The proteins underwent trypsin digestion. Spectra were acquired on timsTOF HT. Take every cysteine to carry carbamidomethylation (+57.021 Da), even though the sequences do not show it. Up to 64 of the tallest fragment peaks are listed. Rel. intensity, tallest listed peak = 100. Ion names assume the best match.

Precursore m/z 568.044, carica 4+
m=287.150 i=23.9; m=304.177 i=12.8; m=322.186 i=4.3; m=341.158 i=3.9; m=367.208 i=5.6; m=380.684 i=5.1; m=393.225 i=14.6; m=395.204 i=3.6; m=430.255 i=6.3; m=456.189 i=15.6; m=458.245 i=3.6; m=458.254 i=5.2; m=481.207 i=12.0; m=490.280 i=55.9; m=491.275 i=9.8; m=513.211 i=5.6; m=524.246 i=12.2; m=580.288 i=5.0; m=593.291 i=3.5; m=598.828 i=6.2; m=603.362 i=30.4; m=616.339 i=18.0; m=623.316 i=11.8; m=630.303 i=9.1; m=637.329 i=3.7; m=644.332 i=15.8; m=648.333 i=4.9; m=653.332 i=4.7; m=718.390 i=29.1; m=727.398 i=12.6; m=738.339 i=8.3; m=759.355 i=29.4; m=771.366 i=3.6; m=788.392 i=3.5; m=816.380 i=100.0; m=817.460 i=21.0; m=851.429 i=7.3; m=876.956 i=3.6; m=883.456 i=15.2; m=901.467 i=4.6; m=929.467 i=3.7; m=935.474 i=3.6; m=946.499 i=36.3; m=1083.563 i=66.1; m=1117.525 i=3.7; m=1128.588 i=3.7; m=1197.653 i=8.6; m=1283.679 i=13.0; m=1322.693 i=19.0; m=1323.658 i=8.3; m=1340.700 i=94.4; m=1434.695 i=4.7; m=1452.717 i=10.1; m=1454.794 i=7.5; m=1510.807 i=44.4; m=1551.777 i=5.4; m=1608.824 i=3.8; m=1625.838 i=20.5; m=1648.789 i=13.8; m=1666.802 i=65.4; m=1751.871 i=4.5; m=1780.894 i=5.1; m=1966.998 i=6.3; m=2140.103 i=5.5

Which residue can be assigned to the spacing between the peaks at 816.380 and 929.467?
Measured gap 113.087 versus residue mass 113.084: a match to leucine or isoleucine (L/I).

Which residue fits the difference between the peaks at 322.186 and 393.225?
The gap comes to 71.039. The residue that fits is alanine (A), residue mass 71.037.

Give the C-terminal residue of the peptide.
Arginine, i.e. R.

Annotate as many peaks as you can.
322.186	y2 +FR
393.225	y3 +A
490.280	y4 +P
603.362	y5 +L
718.390	y6 +D
817.460	y7 +V
946.499	y8 +E
1083.563	y9 +H
598.828	y10 2+ +I
1283.679	y11 +S
1340.700	y12 +G
727.398	y13 2+ +L
1510.807	y14 +G
1625.838	y15 +D
304.177	b2 +FR
458.254	b4 +PG
644.332	b5 +W
759.355	b6 +D
816.380	b7 +G
929.467	b8 +L
1323.658	b12
1452.717	b13 +E
1551.777	b14 +V
1666.802	b15 +D
1322.693	y12-H2O
287.150	b2-NH3
653.332	b12-H2O 2+
1434.695	b13-H2O
1648.789	b15-H2O
430.255	a4
616.339	a5
788.392	a7
901.467	a8
395.204	internal-GSIH
456.189	internal-PGWD
481.207	internal-HEVD
513.211	internal-PGWDG

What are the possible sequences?
FRPGWDGLGSIHEVDLPAFR (very strong)

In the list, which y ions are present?
y2, y3, y4, y5, y6, y7, y8, y9, y10, y11, y12, y13, y14 and y15.

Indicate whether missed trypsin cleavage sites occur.
Missed cleavages: none.

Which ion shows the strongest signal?
m/z 816.380 is due to b7, that is, the first 7 residues (FRPGWDG), charge 1+.